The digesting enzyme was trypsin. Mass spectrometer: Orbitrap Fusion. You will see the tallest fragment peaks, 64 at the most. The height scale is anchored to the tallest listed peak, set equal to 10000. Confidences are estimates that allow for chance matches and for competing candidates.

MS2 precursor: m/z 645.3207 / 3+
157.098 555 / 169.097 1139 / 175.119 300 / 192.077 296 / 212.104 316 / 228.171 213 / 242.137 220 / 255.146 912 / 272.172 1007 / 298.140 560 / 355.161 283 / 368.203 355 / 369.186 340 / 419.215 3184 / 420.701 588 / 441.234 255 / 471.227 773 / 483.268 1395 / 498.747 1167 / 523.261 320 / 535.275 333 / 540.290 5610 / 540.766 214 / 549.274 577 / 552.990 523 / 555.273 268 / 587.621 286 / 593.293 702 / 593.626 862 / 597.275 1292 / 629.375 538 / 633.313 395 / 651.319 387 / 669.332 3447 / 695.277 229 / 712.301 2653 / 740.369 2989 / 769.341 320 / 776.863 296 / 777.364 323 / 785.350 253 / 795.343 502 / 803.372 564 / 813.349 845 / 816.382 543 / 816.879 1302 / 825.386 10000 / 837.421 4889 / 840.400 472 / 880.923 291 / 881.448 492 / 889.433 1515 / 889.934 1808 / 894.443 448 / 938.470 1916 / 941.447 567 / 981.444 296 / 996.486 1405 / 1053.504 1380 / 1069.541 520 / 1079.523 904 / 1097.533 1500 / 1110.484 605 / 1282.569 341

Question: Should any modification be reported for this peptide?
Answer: None to report.

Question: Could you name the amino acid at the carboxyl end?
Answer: Arginine, i.e. R.

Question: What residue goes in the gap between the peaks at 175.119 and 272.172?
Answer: The spacing of 97.053 matches proline (P), whose residue mass is 97.053.

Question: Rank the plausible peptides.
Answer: GVKPNRGGDDTPAEGPNPR, probability 99%

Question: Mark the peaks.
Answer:
157.098: b2
169.097: internal-PA
175.119: y1
212.104: internal-PN
228.171: internal-VK
242.137: y4²⁺
255.146: y2-NH3
272.172: y2
298.140: internal-PAE
355.161: internal-PAEG
368.203: y3-H2O
369.186: y3-NH3
419.215: y8²⁺
441.234: b9²⁺
483.268: y4
498.747: b10²⁺
523.261: y5-NH3
540.290: y5
549.274: b11²⁺
593.293: y17³⁺
593.626: y17³⁺+i
597.275: internal-PNRGGD
633.313: b13²⁺
651.319: y6-H2O
669.332: y6
740.369: y7
776.863: y15²⁺
777.364: y15²⁺+i
816.382: y16-H2O²⁺
816.879: y16-NH3²⁺
825.386: y16²⁺
837.421: y8
880.923: y17-NH3²⁺
889.433: y17²⁺
889.934: y17²⁺+i
938.470: y9
996.486: b10
1053.504: y10
1069.541: a11
1079.523: b11-H2O
1097.533: b11
1282.569: y13